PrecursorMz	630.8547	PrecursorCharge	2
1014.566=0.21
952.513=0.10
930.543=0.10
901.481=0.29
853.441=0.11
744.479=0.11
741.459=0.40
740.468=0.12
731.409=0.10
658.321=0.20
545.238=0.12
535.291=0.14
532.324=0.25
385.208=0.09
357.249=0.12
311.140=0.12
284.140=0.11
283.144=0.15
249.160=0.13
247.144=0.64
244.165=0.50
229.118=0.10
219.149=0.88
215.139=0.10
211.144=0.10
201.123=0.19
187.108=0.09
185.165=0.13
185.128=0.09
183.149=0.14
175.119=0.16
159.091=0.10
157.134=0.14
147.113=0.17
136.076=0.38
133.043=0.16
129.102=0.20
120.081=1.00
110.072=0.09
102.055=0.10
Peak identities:
y(1): 147.113
y(2): 244.165
y(3): 357.249
y(8): 901.481
y(9): 1014.566
b(2): 247.144
y(1)-H2O: 129.102
a(2): 219.149
internal IP-CO: 183.149
internal IP: 211.144
internal N[+0.9840]GLV: 385.208
imm F: 120.081
imm C(cam): 133.043
Likeliest peptide: FVIC[+57.0215]N[+0.9840]GLVIPK
Est. probability: 0.90
Elemental formula: C59H97N13O15S | Calculated monoisotopic mass: 1259.6948 Da | Precursor mass error: +0.1 ppm | Cleavages seen: 5 of 10 | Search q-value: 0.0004 | From protein: Uncharacterized protein (GL50803_0011342, A8B8M0) | Residues: 84-94 | Protein's organism: Giardia intestinalis | Measured neutral mass: 1259.695 Da | Residues the ladder does not order: F1-V2, C4-V8

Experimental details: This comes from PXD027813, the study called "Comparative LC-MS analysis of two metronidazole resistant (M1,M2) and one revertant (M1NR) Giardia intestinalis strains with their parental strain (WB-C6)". Material from Giardia lamblia ATCC 50803 was analysed. Experimental condition: material: trophozoite cells; medium: TYI-S-33; strain: WB-C6; genotype: parental, metronidazole sensitive. Digestion of the proteins employed trypsin. Which instrument and fragmentation? Q Exactive Plus and HCD.